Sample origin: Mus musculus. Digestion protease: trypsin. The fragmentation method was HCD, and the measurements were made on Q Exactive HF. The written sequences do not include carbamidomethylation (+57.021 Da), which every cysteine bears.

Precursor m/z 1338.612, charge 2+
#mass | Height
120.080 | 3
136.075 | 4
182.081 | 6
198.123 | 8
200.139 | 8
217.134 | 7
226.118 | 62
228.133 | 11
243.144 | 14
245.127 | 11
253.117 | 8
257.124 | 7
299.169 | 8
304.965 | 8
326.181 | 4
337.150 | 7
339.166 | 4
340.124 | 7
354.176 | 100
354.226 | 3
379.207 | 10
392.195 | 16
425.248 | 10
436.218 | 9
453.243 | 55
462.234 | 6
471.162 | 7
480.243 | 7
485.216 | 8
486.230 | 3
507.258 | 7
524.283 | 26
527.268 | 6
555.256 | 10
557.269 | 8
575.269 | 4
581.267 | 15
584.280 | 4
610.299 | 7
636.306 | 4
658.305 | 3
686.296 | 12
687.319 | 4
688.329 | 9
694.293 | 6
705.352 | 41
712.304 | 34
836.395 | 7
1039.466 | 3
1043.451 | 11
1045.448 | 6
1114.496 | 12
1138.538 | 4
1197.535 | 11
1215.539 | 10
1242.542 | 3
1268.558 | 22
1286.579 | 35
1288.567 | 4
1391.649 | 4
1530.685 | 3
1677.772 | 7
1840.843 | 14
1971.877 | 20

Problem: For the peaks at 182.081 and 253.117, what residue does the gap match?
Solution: Difference 71.036, in line with alanine (A) (residue mass 71.037).

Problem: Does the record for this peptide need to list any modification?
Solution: None to report.

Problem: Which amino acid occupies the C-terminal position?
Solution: Tyrosine, i.e. Y.

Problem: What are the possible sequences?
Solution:
1. IQHSDMPSFATAPFFYMPQQVAY	99%

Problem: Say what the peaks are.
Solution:
182.081,y1
253.117,y2
480.243,y4
705.352,y6
836.395,y7
379.207,b3
581.267,b5
712.304,b6
1043.451,b9
1114.496,b10
1215.539,b11
1286.579,b12
1530.685,b14
1677.772,b15
1840.843,b16
1971.877,b17
462.234,y4-H2O
688.329,y6-NH3
694.293,b6-H2O
1197.535,b11-H2O
1268.558,b12-H2O
299.169,internal-QVA
340.124,internal-HSD
354.176,internal-PQQ
392.195,internal-PFF
453.243,internal-PQQV
471.162,internal-HSDM
485.216,internal-MPQQ
524.283,internal-PQQVA
555.256,internal-PFFY
686.296,internal-PFFYM
120.080,imm. F
136.075,imm. Y